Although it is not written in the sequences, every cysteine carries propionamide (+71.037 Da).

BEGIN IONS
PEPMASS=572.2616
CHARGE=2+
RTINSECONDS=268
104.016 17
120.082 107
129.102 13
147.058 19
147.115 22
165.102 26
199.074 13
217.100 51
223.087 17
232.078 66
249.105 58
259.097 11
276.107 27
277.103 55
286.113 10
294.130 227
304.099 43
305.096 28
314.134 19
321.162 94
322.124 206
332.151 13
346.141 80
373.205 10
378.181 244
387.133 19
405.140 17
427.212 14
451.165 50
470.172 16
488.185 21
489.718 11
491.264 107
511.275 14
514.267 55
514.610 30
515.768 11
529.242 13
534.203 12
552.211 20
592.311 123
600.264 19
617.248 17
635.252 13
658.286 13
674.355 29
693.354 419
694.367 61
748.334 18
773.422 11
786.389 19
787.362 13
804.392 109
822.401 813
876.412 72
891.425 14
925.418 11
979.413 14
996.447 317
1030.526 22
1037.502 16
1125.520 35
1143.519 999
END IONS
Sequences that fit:
1. FCETTIGCK (0.99)
Calculated monoisotopic mass: 1142.5100 Da | Precursor error: -1.2 ppm | Order not shown by the fragments: none
Assigned peaks:
* 120.082 = imm(F)
* 129.102 = y1-H2O
* 147.115 = y1
* 294.130 = a2
* 321.162 = y2
* 322.124 = b2
* 373.205 = int. TTIG
* 378.181 = y3
* 451.165 = b3
* 489.718 = y8-H2O²⁺
* 491.264 = y4
* 534.203 = b4-H2O
* 552.211 = b4
* 592.311 = y5
* 635.252 = b5-H2O
* 693.354 = y6
* 748.334 = b6-H2O
* 804.392 = y7-H2O
* 822.401 = y7
* 996.447 = y8
* 1143.519 = prec

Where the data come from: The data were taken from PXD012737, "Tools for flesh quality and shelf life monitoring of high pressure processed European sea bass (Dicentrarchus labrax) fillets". Source organism: Dicentrarchus labrax. Sample conditions: run type: pooled QC. For digestion, trypsin was used. Spectra were acquired on TripleTOF 5600.